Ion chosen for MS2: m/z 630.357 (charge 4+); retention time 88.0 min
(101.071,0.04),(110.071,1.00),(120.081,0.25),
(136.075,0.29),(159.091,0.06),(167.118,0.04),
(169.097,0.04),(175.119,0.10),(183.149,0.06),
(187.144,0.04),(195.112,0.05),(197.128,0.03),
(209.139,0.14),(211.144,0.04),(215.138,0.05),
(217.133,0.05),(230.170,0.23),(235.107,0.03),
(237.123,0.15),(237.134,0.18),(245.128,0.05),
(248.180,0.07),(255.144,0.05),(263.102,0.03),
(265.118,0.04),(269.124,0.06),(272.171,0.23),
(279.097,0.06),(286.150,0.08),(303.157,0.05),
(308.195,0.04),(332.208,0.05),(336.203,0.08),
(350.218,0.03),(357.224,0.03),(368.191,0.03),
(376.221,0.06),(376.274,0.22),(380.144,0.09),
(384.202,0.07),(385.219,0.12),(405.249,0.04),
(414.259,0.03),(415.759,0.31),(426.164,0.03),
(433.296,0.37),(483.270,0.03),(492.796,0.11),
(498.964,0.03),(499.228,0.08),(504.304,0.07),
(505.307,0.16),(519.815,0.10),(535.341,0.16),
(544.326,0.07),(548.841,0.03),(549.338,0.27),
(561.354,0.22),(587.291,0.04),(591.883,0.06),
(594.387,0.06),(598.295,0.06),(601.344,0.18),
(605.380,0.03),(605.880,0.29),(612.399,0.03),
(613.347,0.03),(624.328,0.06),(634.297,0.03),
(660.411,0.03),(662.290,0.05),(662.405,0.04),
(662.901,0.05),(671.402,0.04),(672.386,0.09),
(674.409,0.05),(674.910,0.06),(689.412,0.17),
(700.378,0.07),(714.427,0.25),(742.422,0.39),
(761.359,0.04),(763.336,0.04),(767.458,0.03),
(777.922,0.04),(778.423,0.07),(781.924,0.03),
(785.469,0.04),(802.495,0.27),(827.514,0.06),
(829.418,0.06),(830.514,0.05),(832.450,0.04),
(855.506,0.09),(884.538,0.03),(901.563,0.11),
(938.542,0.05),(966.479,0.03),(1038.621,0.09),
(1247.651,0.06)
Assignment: ERVPFILTYDFVHVIQQGK[TMT6plex] (98%)
Mods: a TMT 6/10/11-plex tag on K19 | Calculated mass: 2517.3947 Da | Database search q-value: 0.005 | Precursor neutral mass: 2517.399 Da | Residues whose order the peaks leave open: E1-R2, P4-I6, Y9-V12
Labelled peaks: 376.274 [y1], 433.296 [y2], 561.354 [y3], 689.412 [y4], 802.495 [y5], 901.563 [y6], 1038.621 [y7], 519.815 [y7^2], 781.924 [y11^2], 832.450 [y12^2], 286.150 [b2], 385.219 [b3], 742.422 [b6], 855.506 [b7], 544.326 [y3-NH3], 671.402 [y4-H2O], 672.386 [y4-NH3], 785.469 [y5-NH3], 884.538 [y6-NH3], 269.124 [b2-NH3], 368.191 [b3-NH3], 938.542 [b8-H2O], 357.224 [a3], 714.427 [a6], 827.514 [a7], 187.144 [int(LT-CO)], 197.128 [int(VP)], 209.139 [int(VH-CO)], 215.138 [int(LT)], 217.133 [int(PF-CO)], 235.107 [int(DF-CO)], 237.123 [int(TY-CO)], 237.134 [int(VH)], 245.128 [int(PF)], 263.102 [int(DF)], 265.118 [int(TY)], 279.097 [int(YD)], 336.203 [int(VHV)], 350.218 [int(HVI)], 380.144 [int(TYD)], 384.202 [int(FVH)], 426.164 [int(YDF)], 483.270 [int(FVHV)], 499.228 [int(DFVH)], 101.071 [imm(Q)], 110.071 [imm(H)], 120.081 [imm(F)], 136.075 [imm(Y)], 230.170 [whole tag]

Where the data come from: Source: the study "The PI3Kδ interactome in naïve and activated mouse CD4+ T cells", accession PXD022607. Source species: Mus musculus. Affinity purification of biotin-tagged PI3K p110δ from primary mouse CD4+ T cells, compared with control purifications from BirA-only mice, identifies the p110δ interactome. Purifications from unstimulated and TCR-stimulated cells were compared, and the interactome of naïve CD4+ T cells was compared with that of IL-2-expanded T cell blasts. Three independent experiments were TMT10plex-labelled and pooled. Experimental condition: material: CD4+ T cell blasts; extract: streptavidin affinity purification; mixed: p110δ-AviTag vs control pull-down, unstimulated vs TCR-stimulated. Digested with trypsin. Spectra from Q Exactive Plus, fragmentation method HCD.